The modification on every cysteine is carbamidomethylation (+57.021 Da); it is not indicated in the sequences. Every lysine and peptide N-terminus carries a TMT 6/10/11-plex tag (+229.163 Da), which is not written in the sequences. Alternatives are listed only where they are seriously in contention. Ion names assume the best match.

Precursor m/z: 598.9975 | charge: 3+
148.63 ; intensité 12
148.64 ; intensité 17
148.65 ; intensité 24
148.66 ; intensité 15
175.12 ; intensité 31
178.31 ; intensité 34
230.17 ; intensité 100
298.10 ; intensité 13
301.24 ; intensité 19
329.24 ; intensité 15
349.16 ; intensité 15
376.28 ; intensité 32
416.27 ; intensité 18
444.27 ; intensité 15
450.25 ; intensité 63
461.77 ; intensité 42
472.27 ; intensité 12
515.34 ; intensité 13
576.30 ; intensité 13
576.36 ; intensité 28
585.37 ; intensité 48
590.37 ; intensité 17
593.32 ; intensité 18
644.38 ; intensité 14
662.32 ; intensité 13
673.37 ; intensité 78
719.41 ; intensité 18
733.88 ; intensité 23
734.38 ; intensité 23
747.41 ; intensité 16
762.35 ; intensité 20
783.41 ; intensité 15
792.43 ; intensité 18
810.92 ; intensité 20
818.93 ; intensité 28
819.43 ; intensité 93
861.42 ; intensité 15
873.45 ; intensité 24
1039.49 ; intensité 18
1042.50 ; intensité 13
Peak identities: 175.12 [y1] | 450.25 [y3] | 461.77 [y5^2] | 576.30 [y7^2] | 733.88 [y10^2] | 329.24 [b1] | 416.27 [b2] | 515.34 [b3] | 644.38 [b4] | 873.45 [b6] | 673.37 [b8^2] | 301.24 [a1] | 593.32 [precursor-NH3^3] | 230.17 [intact tag] | 734.38 [y10^2 13C]
Peptide: VSVENDKDFQR - 99%
Formula: C72[13C]8H129N19[15N]2O25 | Monoisotopic mass: 1793.9678 Da | Precursor mass error: +1.6 ppm | Bond coverage: 7 of 10 | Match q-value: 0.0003 | Order not shown by the fragments: N5-D6, K7-D8, F9-Q10

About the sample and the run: The sample was obtained from Arabidopsis thaliana. The study asks how the phytochromobilin synthase gene HY2 takes part in the salt stress response of Arabidopsis. Seedlings of wild type (Col-4) and the hy2 mutant were treated with 200 mM NaCl or water (mock) for 5 h. Proteins were compared by TMT6-labelled quantitative proteomics with peptide pre-fractionation. Sample details: strain: Col-4; material: seedlings; genotype: wild type; medium: half-strength Murashige and Skoog, 1% sucrose, agar; fraction: 5. Proteolysis: trypsin. Mass spectrometer: Orbitrap Fusion Lumos. Fragmentation method: HCD.